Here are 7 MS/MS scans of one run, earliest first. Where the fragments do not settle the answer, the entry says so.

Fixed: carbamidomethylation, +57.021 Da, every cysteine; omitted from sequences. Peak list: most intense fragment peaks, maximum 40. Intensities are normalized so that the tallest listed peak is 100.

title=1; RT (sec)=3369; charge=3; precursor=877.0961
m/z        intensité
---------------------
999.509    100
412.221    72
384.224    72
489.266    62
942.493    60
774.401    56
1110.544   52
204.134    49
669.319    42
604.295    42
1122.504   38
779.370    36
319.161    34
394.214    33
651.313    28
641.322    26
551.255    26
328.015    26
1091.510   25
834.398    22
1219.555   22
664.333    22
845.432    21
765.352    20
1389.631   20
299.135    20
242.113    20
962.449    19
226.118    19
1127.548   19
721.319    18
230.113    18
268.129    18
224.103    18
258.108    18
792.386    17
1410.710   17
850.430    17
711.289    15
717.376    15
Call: GPSGLP(ox)GSP(ox)GP(ox)P(ox)GPP(ox)GIQGPAGLDGLDGK
Certainty: 60%
Next best: GPSGLP(ox)GSP(ox)GPP(ox)GP(ox)P(ox)GIQGPAGLDGLDGK, 10%
Too few site-determining ions to place the modification firmly.
Fragment matches (top candidate):
204.134 → y2
319.161 → y3
489.266 → y5
604.295 → y6
717.376 → y7
774.401 → y8
845.432 → y9
942.493 → y10
999.509 → y11
1410.710 → y15
242.113 → b3
299.135 → b4
412.221 → b5
669.319 → b8
1122.504 → b13
1219.555 → b14
1389.631 → b16
1110.544 → y12-NH3
224.103 → b3-H2O
394.214 → b5-H2O
651.313 → b8-H2O
384.224 → a5
641.322 → a8
226.118 → int. GPA
258.108 → int. P(ox)GS
268.129 → int. P(ox)GP

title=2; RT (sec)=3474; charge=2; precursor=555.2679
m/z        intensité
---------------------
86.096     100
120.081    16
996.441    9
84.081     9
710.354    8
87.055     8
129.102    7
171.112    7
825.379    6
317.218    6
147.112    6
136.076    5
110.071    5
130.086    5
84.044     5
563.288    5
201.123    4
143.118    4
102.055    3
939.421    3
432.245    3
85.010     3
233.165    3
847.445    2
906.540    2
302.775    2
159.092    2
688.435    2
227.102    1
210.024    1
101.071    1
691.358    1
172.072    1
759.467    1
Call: IGNN(deam)FMDGLK
Certainty: 95%
Fragment matches:
147.112 → y1
317.218 → y3
432.245 → y4
563.288 → y5
710.354 → y6
825.379 → y7
939.421 → y8
996.441 → y9
171.112 → b2
129.102 → y1-H2O
130.086 → y1-NH3
143.118 → a2
172.072 → int. GN
84.081 → immonium K-NH3
86.096 → immonium L/I
87.055 → immonium N
120.081 → immonium F

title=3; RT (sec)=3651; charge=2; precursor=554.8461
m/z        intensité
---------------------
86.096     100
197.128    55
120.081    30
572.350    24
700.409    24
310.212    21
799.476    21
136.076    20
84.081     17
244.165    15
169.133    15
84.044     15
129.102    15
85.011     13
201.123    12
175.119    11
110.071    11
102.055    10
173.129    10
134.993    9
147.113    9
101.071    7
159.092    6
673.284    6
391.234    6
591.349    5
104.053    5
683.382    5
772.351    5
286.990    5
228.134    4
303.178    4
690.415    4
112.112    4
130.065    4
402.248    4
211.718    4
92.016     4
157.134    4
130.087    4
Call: (+26)-LGIVQGIVGAR
Certainty: 85%
Fragment matches:
175.119 → y1
303.178 → y3
402.248 → y4
572.350 → y6
700.409 → y7
799.476 → y8
197.128 → b2
310.212 → b3
683.382 → y7-NH3
690.415 → b7-NH3
112.112 → a1
169.133 → a2
228.134 → int. VQ
84.044 → immonium Q-NH3
86.096 → immonium L/I
101.071 → immonium Q

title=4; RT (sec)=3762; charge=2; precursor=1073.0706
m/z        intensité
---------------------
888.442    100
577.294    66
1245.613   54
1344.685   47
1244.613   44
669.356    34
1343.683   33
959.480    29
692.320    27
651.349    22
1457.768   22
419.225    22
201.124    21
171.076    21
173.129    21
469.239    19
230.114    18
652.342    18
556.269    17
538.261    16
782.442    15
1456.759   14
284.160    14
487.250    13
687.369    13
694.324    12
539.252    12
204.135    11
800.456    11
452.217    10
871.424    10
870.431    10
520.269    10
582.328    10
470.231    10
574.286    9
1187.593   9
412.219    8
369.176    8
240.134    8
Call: SLTQGSLIVGDLAPVN(deam)GTSQGK via the M+2 peak
Certainty: 90%
Fragment matches:
204.135 → y2
419.225 → y4
520.269 → y5
577.294 → y6
692.320 → y7
888.442 → y9
959.480 → y10
1187.593 → y12
1244.613 → y13
1343.683 → y14
1456.759 → y15
201.124 → b2
487.250 → b5
574.286 → b6
687.369 → b7
800.456 → b8
870.431 → y9-H2O
871.424 → y9-NH3
284.160 → b3-H2O
412.219 → b4-H2O
469.239 → b5-H2O
556.269 → b6-H2O
669.356 → b7-H2O
782.442 → b8-H2O
173.129 → a2
230.114 → int. TQ
369.176 → int. PVN(deam)G
1245.613 → y13 isotope
1344.685 → y14 isotope
1457.768 → y15 isotope

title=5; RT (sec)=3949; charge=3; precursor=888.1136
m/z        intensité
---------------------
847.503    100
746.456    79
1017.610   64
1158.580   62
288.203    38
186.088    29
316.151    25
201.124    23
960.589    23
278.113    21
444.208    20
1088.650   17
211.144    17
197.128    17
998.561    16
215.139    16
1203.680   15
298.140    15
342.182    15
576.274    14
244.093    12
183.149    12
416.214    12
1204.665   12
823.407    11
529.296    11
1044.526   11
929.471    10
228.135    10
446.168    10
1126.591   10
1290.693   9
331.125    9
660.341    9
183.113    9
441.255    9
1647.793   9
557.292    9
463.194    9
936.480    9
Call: ANYNLPIMVTDSGKPPMTN(deam)ITDLR
Certainty: 50%
Fragment matches:
288.203 → y2
1158.580 → y10
186.088 → b2
463.194 → b4
576.274 → b5
446.168 → b4-NH3

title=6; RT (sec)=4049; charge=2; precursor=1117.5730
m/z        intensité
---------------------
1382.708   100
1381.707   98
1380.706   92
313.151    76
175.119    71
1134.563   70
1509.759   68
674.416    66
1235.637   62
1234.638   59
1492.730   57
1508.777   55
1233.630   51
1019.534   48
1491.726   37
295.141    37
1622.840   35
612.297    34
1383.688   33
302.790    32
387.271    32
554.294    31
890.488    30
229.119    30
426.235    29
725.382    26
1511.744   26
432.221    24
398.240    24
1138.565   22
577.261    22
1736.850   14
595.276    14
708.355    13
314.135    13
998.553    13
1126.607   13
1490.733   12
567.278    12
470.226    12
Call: LDAPTNLQFVN(deam)ETDSTVLVR via the M+1 peak
Certainty: 90%
Fragment matches:
175.119 → y1
387.271 → y3
674.416 → y6
890.488 → y8
1019.534 → y9
1134.563 → y10
1233.630 → y11
1380.706 → y12
229.119 → b2
612.297 → b6
725.382 → b7
1490.733 → y13-H2O
1491.726 → y13-NH3
595.276 → b6-NH3
708.355 → b7-NH3
295.141 → int. PTN-H2O
313.151 → int. PTN
426.235 → int. PTNL
554.294 → int. PTNLQ
1234.638 → y11 isotope
1235.637 → y11 2nd isotope
1381.707 → y12 isotope
1382.708 → y12 2nd isotope
1492.730 → y13-NH3 isotope

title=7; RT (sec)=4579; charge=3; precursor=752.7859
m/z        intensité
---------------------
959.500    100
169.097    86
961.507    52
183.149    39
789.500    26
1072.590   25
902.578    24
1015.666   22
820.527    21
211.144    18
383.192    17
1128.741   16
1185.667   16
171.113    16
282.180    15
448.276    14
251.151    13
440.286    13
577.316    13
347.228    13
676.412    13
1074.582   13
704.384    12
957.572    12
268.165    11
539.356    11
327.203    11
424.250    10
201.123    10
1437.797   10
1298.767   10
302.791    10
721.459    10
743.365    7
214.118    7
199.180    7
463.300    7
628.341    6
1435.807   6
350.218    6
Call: APLGGVILVHLIIPGLN(deam)ETTVK via the M+1 peak
Certainty: 90%
Fragment matches:
347.228 → y3
448.276 → y4
577.316 → y5
959.500 → y9
1072.590 → y10
1185.667 → y11
1298.767 → y12
1435.807 → y13
169.097 → b2
282.180 → b3
721.459 → b8
820.527 → b9
171.113 → int. LG
183.149 → int. PL-CO
201.123 → int. TV
211.144 → int. PL
214.118 → int. GGV
251.151 → int. HL
268.165 → int. PLG
327.203 → int. LGGV
350.218 → int. LVH
383.192 → int. PGLN(deam)
463.300 → int. ILVH

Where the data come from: The sample material stems from Homo sapiens. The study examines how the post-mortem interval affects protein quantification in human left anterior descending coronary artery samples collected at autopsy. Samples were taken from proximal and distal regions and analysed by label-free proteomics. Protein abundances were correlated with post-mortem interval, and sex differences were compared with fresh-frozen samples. Sample conditions: material: left anterior descending coronary artery, proximal segment. Proteins were subjected to digestion with trypsin. Fragment spectra were generated by HCD and measured on Q Exactive HF.